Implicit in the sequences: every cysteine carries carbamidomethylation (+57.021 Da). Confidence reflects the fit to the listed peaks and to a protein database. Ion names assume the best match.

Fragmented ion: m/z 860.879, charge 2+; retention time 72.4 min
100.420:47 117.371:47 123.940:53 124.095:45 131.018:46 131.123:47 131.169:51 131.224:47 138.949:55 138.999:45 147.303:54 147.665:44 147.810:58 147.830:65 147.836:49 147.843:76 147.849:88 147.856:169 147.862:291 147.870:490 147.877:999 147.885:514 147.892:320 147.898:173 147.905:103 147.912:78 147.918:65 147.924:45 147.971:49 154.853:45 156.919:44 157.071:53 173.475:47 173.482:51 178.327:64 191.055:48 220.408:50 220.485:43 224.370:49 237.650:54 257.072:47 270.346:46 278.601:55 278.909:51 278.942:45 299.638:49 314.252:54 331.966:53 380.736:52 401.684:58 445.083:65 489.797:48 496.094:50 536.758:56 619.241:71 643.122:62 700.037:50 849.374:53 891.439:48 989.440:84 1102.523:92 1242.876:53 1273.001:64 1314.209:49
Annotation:
y6 619.241
b8 989.440
b9 1102.523
Possible peptides: {"TMDLRQEDLPGMEDA": "tentative"}
Measured neutral mass: 1719.743 Da

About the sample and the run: The biological material was derived from Nitratidesulfovibrio vulgaris str. Hildenborough. Sample details: strain: Hildenborough DSM 644; material: whole cell pellet; treatment: no sulfamethoxazole; dose: 0 µM; medium: hydrogen, acetate, sulfate; time: day 31, late stationary phase; extract: tryptic digest of crude extract. The digest was prepared with trypsin. Instrument: Orbitrap Fusion; fragmentation: HCD.